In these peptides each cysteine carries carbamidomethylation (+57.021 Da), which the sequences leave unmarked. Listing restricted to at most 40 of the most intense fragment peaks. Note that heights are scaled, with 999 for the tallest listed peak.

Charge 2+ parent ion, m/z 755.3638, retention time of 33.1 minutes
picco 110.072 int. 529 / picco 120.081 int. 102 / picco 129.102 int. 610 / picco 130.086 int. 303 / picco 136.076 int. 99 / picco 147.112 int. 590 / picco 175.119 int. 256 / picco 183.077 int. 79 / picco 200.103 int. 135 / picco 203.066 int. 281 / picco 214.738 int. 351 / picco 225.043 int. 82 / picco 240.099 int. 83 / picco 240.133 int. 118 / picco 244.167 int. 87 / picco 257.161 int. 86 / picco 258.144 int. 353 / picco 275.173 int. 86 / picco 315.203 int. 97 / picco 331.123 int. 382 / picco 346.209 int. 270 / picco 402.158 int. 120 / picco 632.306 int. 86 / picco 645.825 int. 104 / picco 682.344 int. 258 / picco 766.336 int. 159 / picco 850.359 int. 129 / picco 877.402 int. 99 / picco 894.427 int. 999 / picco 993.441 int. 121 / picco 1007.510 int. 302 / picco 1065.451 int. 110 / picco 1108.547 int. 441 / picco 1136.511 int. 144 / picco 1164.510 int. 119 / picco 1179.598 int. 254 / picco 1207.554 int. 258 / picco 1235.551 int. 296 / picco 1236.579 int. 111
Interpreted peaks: y1 147.112 | y2 275.173 | y3 346.209 | y8 894.427 | y9 1007.510 | y10 1108.547 | y11 1179.598 | b2 203.066 | b3 331.123 | b4 402.158 | b8 850.359 | b10 1065.451 | b11 1164.510 | b12 1235.551 | y1-18 129.102 | y1-17 130.086 | y2-18 257.161 | y2-17 258.144 | y8-17 877.402 | y12-17^2 645.825 | a11 1136.511 | a12 1207.554 | QA internal 200.103
Interpretation: SDQATLPDNTVAQK with a sodium ion in place of a proton (+21.982 Da) (unlocalised), 0.90
Protein: Myosin motor domain-containing protein (DPMN_026642, A0A9D4RDQ0)
Position in protein: 268-281
Protein's organism: Dreissena polymorpha
Measured neutral mass: 1508.713 Da

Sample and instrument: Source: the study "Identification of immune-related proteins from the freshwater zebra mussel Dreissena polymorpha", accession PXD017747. Material from Dreissena polymorpha was analysed. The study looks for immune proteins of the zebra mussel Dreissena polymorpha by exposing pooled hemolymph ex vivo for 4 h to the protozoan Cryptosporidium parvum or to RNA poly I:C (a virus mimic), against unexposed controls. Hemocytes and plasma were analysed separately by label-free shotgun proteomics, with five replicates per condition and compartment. Proteins were cut into peptides with trypsin. Spectra were acquired on Q Exactive HF.